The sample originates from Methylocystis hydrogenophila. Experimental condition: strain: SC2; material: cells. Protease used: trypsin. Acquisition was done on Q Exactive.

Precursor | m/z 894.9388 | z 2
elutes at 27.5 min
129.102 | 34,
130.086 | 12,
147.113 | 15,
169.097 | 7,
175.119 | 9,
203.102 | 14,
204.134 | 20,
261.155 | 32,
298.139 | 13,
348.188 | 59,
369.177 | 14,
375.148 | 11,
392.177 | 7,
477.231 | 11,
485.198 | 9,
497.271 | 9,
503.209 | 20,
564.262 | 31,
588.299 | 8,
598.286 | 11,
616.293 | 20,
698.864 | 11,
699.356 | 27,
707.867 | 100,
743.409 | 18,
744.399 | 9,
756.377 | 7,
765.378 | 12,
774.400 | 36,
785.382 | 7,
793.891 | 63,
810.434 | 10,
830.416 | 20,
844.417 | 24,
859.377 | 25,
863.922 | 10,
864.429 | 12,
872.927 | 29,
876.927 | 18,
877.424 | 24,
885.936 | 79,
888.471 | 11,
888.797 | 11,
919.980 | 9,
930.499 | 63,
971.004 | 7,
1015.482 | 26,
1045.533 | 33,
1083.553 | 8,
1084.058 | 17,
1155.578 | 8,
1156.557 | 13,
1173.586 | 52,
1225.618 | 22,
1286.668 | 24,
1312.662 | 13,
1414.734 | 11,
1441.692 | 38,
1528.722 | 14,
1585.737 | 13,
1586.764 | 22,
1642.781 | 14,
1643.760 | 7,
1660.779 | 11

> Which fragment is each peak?
y1 = 147.113, y2 = 204.134, y3 = 261.155, y4 = 348.188, y5 = 477.231, y6 = 564.262, y8 = 774.400, y9 = 930.499, y10 = 1045.533, y11 = 1173.586, y12 = 1286.668, y13 = 1414.734, y13^2 = 707.867, y14^2 = 765.378, y15 = 1586.764, y15^2 = 793.891, y16^2 = 844.417, b2 = 203.102, b4 = 375.148, b5 = 503.209, b6 = 616.293, b8 = 859.377, b9 = 1015.482, b11 = 1225.618, b13 = 1441.692, b14 = 1528.722, b15 = 1585.737, y1-H2O = 129.102, y1-NH3 = 130.086, y11-H2O = 1155.578, y11-NH3 = 1156.557, y13-H2O^2 = 698.864, y13-NH3^2 = 699.356, y15-NH3^2 = 785.382, b5-H2O = 485.198, b6-H2O = 598.286, a6 = 588.299, p-H2O^2 = 885.936

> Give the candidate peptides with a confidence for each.
TTGDQIQDRPLSESGGK 99%

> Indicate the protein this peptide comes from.
Porphobilinogen deaminase (hemC, A0A9W6GUW0, Methylocystis echinoides), residues 45 to 61 (other genes whose proteins hold it: 1).

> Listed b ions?
b2, b4, b5, b6, b8, b9, b11, b13, b14 and b15.